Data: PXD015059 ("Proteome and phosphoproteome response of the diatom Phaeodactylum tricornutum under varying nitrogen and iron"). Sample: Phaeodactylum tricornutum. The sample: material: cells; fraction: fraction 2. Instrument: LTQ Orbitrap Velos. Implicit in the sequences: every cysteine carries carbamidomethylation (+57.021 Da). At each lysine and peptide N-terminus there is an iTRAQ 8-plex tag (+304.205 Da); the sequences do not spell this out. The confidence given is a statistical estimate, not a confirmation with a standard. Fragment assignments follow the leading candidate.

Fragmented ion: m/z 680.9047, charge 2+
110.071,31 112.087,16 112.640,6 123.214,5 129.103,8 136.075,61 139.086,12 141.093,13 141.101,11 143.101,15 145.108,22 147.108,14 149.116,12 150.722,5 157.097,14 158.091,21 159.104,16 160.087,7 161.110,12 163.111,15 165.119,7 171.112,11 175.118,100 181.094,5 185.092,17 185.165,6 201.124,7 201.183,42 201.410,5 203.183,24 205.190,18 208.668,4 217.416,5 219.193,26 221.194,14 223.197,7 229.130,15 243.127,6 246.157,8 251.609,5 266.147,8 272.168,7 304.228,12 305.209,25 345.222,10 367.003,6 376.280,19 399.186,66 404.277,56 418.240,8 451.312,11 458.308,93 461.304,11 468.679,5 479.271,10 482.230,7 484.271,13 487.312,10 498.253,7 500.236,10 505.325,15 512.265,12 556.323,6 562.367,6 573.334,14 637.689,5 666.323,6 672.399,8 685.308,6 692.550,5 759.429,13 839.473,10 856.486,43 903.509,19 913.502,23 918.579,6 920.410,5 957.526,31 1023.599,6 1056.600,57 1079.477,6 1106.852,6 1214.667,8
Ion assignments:
112.087: imm R-NH3
158.091: y1-NH3
175.118: y1
229.130: y2-NH3
246.157: y2
305.209: tag ion
345.222: y3
376.280: a1
399.186: internal-PSVD
404.277: b1
458.308: y4
479.271: y9^2
487.312: b2-H2O
505.325: b2
512.265: internal-PSVDI
573.334: y5
672.399: y6
759.429: y7
839.473: y8-NH3
856.486: y8
903.509: b6
957.526: y9
Match: VTPSVDIVAR
Confidence: 0.99
Mods: only the fixed ones
Calculated mass: 1359.8029 Da
Share of listed intensity explained: 45%
Observed mass: 1359.795 Da
Order not shown by the fragments: none